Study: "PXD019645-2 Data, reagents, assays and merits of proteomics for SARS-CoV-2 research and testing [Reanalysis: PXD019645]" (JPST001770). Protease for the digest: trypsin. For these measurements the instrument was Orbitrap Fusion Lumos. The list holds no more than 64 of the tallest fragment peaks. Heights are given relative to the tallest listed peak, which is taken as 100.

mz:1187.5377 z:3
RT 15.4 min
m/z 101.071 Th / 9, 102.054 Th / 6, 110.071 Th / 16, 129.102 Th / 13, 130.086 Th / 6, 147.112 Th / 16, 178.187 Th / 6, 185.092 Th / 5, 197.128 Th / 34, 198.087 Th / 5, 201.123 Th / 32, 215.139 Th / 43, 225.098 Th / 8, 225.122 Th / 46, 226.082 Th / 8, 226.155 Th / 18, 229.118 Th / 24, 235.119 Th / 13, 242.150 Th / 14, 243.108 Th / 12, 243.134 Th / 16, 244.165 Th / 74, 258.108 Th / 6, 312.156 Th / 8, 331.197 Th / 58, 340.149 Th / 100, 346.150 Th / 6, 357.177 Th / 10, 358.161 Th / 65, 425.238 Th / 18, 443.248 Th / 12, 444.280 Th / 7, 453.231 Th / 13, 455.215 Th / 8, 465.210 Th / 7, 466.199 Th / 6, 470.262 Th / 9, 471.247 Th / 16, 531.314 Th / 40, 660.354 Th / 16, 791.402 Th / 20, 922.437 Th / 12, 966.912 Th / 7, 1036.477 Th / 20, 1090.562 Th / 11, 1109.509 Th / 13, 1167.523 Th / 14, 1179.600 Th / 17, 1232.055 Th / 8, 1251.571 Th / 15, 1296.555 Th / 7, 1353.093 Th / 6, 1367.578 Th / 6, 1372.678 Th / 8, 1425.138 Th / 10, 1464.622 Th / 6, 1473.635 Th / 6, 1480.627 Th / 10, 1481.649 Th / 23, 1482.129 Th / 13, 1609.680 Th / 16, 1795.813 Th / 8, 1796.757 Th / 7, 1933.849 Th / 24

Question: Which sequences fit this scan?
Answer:
1. ELDLQNGSLEEDSVVHSVENDSQNMMESLSPK	99%

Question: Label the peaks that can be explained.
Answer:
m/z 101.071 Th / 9 immonium Q, 102.054 Th / 6 a1, 110.071 Th / 16 immonium H, 129.102 Th / 13 y1-H2O, 130.086 Th / 6 y1-NH3, 147.112 Th / 16 y1, 178.187 Th / 6 ?, 185.092 Th / 5 SP internal, 197.128 Th / 34 ?, 198.087 Th / 5 ?, 201.123 Th / 32 SL internal, 215.139 Th / 43 a2, 225.098 Th / 8 HS internal, 225.122 Th / 46 b2-H2O, 226.082 Th / 8 ?, 226.155 Th / 18 y2-H2O, 229.118 Th / 24 LD internal, 235.119 Th / 13 ?, 242.150 Th / 14 LQ internal, 243.108 Th / 12 QN internal, 243.134 Th / 16 b2, 244.165 Th / 74 y2, 258.108 Th / 6 ?, 312.156 Th / 8 ?, 331.197 Th / 58 y3, 340.149 Th / 100 b3-H2O, 346.150 Th / 6 ?, 357.177 Th / 10 DLQ internal, 358.161 Th / 65 b3, 425.238 Th / 18 ?, 443.248 Th / 12 a4, 444.280 Th / 7 y4, 453.231 Th / 13 b4-H2O, 455.215 Th / 8 ?, 465.210 Th / 7 ?, 466.199 Th / 6 ?, 470.262 Th / 9 LDLQ internal, 471.247 Th / 16 b4, 531.314 Th / 40 y5, 660.354 Th / 16 y6, 791.402 Th / 20 y7, 922.437 Th / 12 y8, 966.912 Th / 7 y17(2+), 1036.477 Th / 20 y9, 1090.562 Th / 11 ?, 1109.509 Th / 13 y20(2+), 1167.523 Th / 14 ?, 1179.600 Th / 17 ?, 1232.055 Th / 8 ?, 1251.571 Th / 15 y11, 1296.555 Th / 7 ?, 1353.093 Th / 6 ?, 1367.578 Th / 6 ?, 1372.678 Th / 8 ?, 1425.138 Th / 10 ?, 1464.622 Th / 6 ?, 1473.635 Th / 6 ?, 1480.627 Th / 10 y13, 1481.649 Th / 23 y27(2+), 1482.129 Th / 13 ?, 1609.680 Th / 16 y14, 1795.813 Th / 8 ?, 1796.757 Th / 7 ?, 1933.849 Th / 24 ?

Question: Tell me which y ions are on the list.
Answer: y1, y2, y3, y4, y5, y6, y7, y8, y9, y11, y13, y14, y17, y20 and y27.

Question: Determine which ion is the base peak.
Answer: The peak at m/z 340.149 is the ion b3-H2O, which here means the first 3 residues (ELD), charge 1+ after loss of water.